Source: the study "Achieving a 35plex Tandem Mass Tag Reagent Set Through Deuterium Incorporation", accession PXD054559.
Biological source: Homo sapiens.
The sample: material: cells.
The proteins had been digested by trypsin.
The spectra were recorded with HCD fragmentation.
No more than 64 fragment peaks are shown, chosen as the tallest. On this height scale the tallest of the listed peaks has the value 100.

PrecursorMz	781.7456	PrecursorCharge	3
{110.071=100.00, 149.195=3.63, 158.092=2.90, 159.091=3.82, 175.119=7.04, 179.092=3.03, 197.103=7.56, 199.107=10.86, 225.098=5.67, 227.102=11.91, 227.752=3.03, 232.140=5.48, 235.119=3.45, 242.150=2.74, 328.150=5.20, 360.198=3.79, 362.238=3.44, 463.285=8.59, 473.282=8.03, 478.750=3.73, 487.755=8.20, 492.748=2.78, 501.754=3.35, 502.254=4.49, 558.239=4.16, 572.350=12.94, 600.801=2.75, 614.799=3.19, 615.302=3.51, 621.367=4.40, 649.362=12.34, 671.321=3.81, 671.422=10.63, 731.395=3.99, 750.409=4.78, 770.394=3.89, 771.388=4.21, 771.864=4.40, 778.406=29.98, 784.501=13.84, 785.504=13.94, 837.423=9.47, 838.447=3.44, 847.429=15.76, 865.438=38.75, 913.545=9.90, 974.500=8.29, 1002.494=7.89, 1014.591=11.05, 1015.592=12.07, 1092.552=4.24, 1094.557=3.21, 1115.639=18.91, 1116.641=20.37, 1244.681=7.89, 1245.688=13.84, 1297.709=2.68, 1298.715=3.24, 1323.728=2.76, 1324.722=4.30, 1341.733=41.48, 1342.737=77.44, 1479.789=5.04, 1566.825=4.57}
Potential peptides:
* [TMTpro]-GTWESHPETTELVVLQGR	99%
Modified residues: a TMTpro tag on the N-terminus
Share of listed intensity explained: 75%
Bond coverage: 17 of 17
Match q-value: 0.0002
Measured neutral mass: 2342.215 Da
Stretches of unproven order: none
Assignments:
110.071	imm H
158.092	y1-NH3+
159.091	imm W
175.119	y1+
197.103	internal SH-CO
199.107	internal PE-CO
225.098	internal SH
227.102	internal PE
232.140	y2+
235.119	internal HP
242.150	internal LQ
328.150	internal PET
360.198	y3+
362.238	b1+
463.285	b2+
473.282	y4+
492.748	b6-H2O++
501.754	b6++
558.239	internal PETTE
572.350	y5+
614.799	b8++
615.302	b8++ isotope
621.367	a3+
649.362	b3+
671.321	internal PETTEL
671.422	y6+
750.409	a4+
778.406	b4+
784.501	y7+
785.504	y7+ isotope
847.429	b5-H2O+
865.438	b5+
913.545	y8+
974.500	a6+
1002.494	b6+
1014.591	y9+
1015.592	y9+ isotope
1115.639	y10+
1116.641	y10+ isotope
1244.681	y11+
1323.728	y12-H2O+
1324.722	y12-H2O+ isotope
1341.733	y12+